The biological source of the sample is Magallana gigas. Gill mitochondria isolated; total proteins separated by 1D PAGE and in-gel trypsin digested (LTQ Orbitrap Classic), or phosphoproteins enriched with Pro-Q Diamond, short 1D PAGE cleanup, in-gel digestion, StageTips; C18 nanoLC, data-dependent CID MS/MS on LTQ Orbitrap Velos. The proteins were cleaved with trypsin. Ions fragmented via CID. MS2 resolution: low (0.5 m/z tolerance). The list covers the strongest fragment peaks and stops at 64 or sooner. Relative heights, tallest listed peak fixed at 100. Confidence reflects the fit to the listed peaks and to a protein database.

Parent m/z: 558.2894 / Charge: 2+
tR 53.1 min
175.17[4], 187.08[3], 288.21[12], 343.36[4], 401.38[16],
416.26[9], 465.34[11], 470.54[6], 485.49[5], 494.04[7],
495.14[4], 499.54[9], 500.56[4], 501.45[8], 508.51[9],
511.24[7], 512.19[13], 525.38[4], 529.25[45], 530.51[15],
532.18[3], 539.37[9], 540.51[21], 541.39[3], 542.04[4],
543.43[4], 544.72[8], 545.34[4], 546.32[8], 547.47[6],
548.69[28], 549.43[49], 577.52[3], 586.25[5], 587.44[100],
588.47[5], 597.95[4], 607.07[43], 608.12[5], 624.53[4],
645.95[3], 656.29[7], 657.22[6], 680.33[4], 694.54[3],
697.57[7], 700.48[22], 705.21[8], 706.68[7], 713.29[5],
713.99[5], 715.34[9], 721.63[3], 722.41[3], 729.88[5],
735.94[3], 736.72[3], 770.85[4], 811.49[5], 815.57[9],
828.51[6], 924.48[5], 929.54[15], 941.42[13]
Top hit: GENDIGELLR
Probability correct: 99%
Modified residues: none
Formula: C46H78N14O18
Matched intensity: 56%
Bond coverage: 8 of 9
Protein's organism: Magallana gigas
Precursor neutral mass: 1114.564 Da
Labelled peaks:
- 175.17: y1
- 288.21: y2
- 401.38: y3
- 530.51: y4
- 587.44: y5
- 700.48: y6
- 815.57: y7
- 929.54: y8
- 465.34: y8^2
- 187.08: b2
- 416.26: b4
- 529.25: b5
- 586.25: b6
- 715.34: b7
- 828.51: b8
- 941.42: b9
- 511.24: b5-H2O
- 512.19: b5-NH3
- 924.48: b9-NH3
- 549.43: p-H2O^2
- 588.47: y5 isotope